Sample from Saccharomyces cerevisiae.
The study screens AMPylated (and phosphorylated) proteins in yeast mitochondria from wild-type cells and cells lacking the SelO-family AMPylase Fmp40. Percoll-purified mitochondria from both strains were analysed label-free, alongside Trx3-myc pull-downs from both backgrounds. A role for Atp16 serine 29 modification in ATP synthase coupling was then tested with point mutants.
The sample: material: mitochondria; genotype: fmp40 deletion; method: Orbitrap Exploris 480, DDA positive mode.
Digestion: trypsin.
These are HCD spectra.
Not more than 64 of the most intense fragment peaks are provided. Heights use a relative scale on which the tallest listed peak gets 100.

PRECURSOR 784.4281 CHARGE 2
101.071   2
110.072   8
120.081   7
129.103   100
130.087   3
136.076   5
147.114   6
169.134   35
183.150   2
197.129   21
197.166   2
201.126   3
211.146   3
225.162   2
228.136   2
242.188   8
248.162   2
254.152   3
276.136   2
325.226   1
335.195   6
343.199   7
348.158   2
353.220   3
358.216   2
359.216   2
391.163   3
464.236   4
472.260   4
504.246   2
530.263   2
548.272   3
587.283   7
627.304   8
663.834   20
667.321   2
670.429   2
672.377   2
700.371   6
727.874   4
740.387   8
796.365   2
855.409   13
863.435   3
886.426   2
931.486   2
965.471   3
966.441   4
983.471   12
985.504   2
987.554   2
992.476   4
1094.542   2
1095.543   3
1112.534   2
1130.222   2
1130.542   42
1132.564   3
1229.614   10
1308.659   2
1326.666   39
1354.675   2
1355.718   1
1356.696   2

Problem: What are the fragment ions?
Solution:
y1: 147.114
y2: 248.162
y3: 335.195
y4: 464.236
y5: 627.304
y6: 740.387
y7: 855.409
y8: 983.471
y9: 1130.542
y10: 1229.614
y11: 1326.666
y11²⁺: 663.834
b2: 242.188
y1-H2O: 129.103
y1-NH3: 130.087
y8-H2O: 965.471
y8-NH3: 966.441
y9-H2O: 1112.534
y11-H2O: 1308.659
b2-NH3: 225.162
internal-PV-CO: 169.134
internal-PV: 197.129
internal-FQ: 276.136
internal-KPV: 325.226
internal-FQD: 391.163
internal-PVFQ: 472.260
internal-FQDL: 504.246
internal-PVFQD: 587.283
internal-PVFQDL: 700.371
Imm-Q: 101.071
Imm-F: 120.081
Imm-Y: 136.076

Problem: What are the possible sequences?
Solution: LKPVFQDLYESTK (0.99)

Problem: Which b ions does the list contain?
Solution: b2.

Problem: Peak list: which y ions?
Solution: y1, y2, y3, y4, y5, y6, y7, y8, y9, y10 and y11.

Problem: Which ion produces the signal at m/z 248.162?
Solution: m/z 248.162 is assigned as y2, that is, the last 2 residues (TK), charge 1+.

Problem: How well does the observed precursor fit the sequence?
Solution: The m/z calculates to 784.4220, so the error is +7.8 ppm.